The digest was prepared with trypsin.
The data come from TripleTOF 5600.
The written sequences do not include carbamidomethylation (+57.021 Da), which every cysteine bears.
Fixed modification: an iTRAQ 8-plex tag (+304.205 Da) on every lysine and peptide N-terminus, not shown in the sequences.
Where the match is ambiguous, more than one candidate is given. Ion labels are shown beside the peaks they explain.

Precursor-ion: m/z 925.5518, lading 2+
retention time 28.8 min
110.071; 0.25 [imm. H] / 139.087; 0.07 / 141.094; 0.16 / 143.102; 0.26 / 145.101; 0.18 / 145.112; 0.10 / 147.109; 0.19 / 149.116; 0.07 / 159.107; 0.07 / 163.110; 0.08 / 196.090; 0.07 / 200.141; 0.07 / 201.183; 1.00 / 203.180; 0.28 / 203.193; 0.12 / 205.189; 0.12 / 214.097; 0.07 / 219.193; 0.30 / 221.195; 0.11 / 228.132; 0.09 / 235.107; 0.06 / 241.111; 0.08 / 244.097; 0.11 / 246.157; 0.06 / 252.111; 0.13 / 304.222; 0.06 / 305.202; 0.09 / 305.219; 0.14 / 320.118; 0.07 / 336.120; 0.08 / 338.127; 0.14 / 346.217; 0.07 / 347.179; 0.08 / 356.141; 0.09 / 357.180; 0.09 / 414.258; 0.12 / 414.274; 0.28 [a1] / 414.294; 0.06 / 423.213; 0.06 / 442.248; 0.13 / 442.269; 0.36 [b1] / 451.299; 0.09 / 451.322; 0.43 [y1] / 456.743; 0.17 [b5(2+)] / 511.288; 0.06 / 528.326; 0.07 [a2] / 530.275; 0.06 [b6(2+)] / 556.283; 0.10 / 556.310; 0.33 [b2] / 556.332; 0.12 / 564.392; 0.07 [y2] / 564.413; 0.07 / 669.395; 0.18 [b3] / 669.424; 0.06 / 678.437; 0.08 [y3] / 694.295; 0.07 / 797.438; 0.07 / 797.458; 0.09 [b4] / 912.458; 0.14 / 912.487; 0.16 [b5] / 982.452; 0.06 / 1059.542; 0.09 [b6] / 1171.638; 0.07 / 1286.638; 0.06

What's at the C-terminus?
The residue is lysine (K).

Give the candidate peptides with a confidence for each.
HNLQDFINIK
Match probability: 99%

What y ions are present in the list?
y1, y2 and y3.